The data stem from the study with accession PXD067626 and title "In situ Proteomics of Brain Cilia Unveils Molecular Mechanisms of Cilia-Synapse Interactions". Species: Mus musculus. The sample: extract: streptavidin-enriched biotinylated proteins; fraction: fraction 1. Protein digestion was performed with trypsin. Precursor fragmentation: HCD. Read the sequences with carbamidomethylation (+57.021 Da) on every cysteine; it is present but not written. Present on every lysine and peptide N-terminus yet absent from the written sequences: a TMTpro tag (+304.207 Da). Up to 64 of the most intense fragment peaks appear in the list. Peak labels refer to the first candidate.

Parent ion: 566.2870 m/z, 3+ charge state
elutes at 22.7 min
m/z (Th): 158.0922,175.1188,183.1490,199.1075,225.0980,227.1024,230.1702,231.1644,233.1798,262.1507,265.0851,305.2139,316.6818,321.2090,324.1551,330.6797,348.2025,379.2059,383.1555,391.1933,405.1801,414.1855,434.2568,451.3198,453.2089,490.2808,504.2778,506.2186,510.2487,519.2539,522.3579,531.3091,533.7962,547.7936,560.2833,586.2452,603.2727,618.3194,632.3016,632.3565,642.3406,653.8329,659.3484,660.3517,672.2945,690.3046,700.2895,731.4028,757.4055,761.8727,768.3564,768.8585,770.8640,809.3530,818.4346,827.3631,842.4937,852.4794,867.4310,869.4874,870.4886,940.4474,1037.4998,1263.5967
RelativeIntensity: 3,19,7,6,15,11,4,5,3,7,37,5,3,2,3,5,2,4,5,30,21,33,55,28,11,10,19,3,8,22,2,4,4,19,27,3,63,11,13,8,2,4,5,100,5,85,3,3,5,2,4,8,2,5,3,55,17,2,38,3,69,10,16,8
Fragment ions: y1 +R at 175.1188; y3 +SE at 391.1933; y4 +D at 506.2186; y5 +P at 603.2727; y6 +S at 690.3046; y7 +H at 827.3631; y7^2 at 414.1855; y8 +L at 940.4474; y9 +P at 1037.4998; y9^2 at 519.2539; y11 +PE at 1263.5967; y11^2 at 632.3016; b1 +E at 434.2568; b2 +P at 531.3091; b3 +E at 660.3517; b4 +P at 757.4055; b5 +L at 870.4886; b6^2 +H at 504.2778; b7^2 +S at 547.7936; b9^2 +PD at 653.8329; b11^2 +SE at 761.8727; y1-NH3 at 158.0922; y5-NH3 at 586.2452; y6-H2O at 672.2945; y7-H2O at 809.3530; y7-H2O^2 at 405.1801; y9-H2O^2 at 510.2487; b3-H2O at 642.3406; b5-H2O at 852.4794; a3 at 632.3565; a5 at 842.4937; precursor-H2O^3 at 560.2833; internal-PE-CO at 199.1075; internal-HS at 225.0980; internal-PE at 227.1024; internal-PEP at 324.1551; internal-PLH at 348.2025; tag ion at 305.2139
Candidate sequences:
1) EPEPLHSPDSER, 99%
PTMs: only the fixed ones
Theoretical neutral mass: 1695.8389 Da
Explained intensity: 78%
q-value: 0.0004
From protein: Ral GTPase-activating protein subunit alpha-1 (Ralgapa1, Q6GYP7)
Protein positions: 1471-1482
Protein's organism: Mus musculus
Measured neutral mass: 1695.839 Da